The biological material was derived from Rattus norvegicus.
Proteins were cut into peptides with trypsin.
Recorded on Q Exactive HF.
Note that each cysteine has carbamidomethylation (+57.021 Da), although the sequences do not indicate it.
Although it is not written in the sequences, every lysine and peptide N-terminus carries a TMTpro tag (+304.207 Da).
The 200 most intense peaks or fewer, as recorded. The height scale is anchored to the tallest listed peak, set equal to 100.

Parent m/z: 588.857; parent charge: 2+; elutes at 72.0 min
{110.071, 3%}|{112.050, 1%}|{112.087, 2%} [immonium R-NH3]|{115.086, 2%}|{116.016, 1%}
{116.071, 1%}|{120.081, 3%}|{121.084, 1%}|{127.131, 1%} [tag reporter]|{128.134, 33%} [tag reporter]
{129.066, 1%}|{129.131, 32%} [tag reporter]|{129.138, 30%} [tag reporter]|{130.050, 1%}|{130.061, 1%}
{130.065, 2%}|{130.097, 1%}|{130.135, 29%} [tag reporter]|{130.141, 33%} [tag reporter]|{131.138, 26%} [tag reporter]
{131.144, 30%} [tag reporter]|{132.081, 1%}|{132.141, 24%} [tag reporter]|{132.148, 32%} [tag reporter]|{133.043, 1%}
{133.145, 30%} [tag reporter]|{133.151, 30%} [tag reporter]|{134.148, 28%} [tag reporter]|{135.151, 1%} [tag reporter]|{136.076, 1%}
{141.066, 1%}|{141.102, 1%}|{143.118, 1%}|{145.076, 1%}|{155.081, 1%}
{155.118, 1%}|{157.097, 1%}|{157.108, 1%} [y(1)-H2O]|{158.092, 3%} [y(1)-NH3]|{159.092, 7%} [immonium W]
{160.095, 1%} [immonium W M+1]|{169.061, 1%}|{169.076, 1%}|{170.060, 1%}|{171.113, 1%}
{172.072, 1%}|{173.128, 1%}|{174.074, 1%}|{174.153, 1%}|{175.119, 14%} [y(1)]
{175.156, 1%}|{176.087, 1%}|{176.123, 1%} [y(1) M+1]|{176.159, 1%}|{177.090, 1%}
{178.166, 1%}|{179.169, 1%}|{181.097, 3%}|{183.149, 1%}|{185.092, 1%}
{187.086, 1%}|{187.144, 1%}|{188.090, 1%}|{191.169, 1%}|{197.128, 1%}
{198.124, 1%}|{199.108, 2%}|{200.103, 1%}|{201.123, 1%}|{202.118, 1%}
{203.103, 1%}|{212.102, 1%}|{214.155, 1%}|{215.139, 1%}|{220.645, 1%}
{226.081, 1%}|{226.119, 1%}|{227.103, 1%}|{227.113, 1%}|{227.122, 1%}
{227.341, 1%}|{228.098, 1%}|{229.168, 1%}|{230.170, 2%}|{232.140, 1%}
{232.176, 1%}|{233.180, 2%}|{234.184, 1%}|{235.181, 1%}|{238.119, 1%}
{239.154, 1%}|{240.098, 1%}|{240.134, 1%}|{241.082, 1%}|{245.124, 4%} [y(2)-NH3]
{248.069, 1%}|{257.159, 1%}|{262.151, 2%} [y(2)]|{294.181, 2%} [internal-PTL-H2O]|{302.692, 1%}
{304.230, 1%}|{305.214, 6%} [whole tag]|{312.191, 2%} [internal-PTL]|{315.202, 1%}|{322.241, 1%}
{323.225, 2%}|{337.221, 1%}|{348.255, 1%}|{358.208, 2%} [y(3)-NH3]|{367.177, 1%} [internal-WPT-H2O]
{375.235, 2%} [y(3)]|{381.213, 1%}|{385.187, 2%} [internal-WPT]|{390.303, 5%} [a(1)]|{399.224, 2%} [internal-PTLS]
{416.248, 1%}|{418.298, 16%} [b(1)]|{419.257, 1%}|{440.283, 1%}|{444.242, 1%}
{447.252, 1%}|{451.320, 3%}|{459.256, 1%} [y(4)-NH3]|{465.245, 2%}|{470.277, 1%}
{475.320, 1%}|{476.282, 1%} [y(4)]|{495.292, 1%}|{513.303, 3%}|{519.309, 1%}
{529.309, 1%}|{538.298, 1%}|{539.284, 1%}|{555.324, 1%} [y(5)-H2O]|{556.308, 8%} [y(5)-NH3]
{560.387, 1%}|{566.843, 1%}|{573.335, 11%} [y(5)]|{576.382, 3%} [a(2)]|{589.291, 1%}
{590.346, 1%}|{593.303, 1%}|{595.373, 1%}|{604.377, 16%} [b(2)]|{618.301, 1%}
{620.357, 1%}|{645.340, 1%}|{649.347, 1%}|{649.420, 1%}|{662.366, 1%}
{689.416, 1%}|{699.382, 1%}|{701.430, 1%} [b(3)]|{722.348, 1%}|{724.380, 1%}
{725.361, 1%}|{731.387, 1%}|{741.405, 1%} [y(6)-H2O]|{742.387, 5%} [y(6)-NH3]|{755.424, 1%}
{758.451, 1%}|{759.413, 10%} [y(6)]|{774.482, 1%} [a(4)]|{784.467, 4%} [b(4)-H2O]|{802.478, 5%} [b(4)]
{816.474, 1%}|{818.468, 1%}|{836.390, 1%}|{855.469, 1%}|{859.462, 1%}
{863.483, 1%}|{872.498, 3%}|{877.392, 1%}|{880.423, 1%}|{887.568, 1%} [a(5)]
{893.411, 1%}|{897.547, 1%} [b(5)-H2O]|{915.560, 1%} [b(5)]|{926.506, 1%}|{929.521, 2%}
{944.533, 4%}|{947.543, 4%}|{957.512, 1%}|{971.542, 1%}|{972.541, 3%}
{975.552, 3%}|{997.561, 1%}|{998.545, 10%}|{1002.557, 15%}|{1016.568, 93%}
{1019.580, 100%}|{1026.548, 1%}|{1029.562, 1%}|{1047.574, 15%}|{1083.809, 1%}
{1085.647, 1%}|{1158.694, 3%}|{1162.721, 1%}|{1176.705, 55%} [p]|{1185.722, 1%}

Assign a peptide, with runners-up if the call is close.
#1 LWPTLSR, 0.99

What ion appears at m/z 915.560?
m/z 915.560 corresponds to b(5), i.e. the first 5 residues (LWPTL), charge 1+.